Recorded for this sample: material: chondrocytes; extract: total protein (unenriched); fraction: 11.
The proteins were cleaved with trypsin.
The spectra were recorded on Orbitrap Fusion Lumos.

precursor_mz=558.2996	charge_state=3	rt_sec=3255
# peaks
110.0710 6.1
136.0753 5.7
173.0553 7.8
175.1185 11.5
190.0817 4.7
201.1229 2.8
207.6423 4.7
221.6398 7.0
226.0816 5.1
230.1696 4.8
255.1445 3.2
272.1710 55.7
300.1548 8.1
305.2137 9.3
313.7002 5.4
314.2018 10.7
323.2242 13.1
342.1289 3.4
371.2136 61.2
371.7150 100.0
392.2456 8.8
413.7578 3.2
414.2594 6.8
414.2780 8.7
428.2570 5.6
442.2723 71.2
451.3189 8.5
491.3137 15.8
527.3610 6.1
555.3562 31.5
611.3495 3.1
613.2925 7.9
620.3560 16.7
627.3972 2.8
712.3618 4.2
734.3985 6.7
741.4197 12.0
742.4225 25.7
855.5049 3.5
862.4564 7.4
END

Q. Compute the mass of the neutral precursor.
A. Neutral mass: 1671.877 Da; formula: (m/z − 1.00728) × 3.

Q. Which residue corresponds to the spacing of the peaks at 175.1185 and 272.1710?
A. The gap equals 97.0525 and corresponds to proline (P), which has a residue mass of 97.0528.

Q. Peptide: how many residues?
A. 12 residues long.

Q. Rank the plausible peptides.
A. [TMTpro]-SVENQVVPEDPR
Probability: 99%

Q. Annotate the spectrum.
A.
| m/z | ion |
|---|---|
| 175.1185 | y1 |
| 272.1710 | y2 |
| 613.2925 | y5 |
| 712.3618 | y6 |
| 392.2456 | b1 |
| 491.3137 | b2 |
| 620.3560 | b3 |
| 734.3985 | b4 |
| 862.4564 | b5 |
| 255.1445 | y2-NH3 |
| 342.1289 | internal-PED |
| 305.2137 | tag ion |

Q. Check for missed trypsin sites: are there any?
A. The peptide contains none.

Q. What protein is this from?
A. Kinase D-interacting substrate of 220 kDa (Kidins220, E9Q9B7), residues 1301 to 1312; number of other genes with the same peptide: 1.

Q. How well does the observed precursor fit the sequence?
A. The mass error is +1.0 ppm, as the calculated m/z is 558.2990.

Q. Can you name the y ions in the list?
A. y1, y2, y5 and y6.